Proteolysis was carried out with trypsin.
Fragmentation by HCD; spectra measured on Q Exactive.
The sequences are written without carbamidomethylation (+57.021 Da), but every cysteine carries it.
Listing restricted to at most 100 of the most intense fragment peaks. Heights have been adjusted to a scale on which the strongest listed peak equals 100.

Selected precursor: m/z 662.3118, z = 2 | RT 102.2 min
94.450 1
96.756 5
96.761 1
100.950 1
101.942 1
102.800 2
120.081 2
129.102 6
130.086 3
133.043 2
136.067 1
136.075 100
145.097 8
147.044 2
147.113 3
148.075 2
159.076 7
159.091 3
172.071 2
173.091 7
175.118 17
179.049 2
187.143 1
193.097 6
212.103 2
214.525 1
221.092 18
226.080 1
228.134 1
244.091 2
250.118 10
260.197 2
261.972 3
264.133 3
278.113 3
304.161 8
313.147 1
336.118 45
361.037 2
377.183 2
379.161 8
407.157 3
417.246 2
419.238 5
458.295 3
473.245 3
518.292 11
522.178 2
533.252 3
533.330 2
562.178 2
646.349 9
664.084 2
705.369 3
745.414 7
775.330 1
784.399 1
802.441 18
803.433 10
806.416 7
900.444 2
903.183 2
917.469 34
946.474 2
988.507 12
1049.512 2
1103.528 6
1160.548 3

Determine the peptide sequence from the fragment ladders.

Given a precursor m/z of 662.3118 and a charge of 2+, the neutral mass equals 1322.609 Da.

y series, read from the C-terminus, starting from water plus a proton (19.018):
y1 175.118: +156.100 = R
y2 304.161: +129.043 = E
y3 417.246: +113.085 = L/I
y4 518.292: +101.046 = T
y5 646.349: +128.057 = Q
y6 745.414: +99.065 = V
y7 802.441: +57.027 = G
y8 917.469: +115.028 = a mass that would fit D
y9 988.507: +71.038 = A
y10 1103.528: +115.021 = D
y11 1160.548: +57.020 = G
Delta (MH+ - last y): 163.07 = Y

The b ladder begins at 1.007 (a proton) and is read from the N-terminus:
b2 221.092: +220.085 = a gap that could be G + Y
b3 336.118: +115.026 = D
b4 407.157: +71.039 = A
b5 522.178: +115.021 = a mass that would fit D

Result: YGDA<gap 115.021>GVQTLER, incomplete where a mass is shown. L = Leu or Ile.

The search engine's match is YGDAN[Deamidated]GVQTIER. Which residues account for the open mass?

The gap of 115.021 is N[Deamidated], calculated 115.027.
Whole peptide: calculated 1322.610 Da, measured 1322.609.

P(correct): 99%
Fragment matches: y1 (175.118), y2 (304.161), y3 (417.246), y4 (518.292), y5 (646.349), y6 (745.414), y7 (802.441), y8 (917.469), y9 (988.507), y10 (1103.528), y11 (1160.548), b2 (221.092), b3 (336.118), b4 (407.157), b5 (522.178), y8-NH3 (900.444), b6-NH3 (562.178), a2 (193.097), a4 (379.161), internal VQ (228.134), internal GDA (244.091), immonium Y (136.075)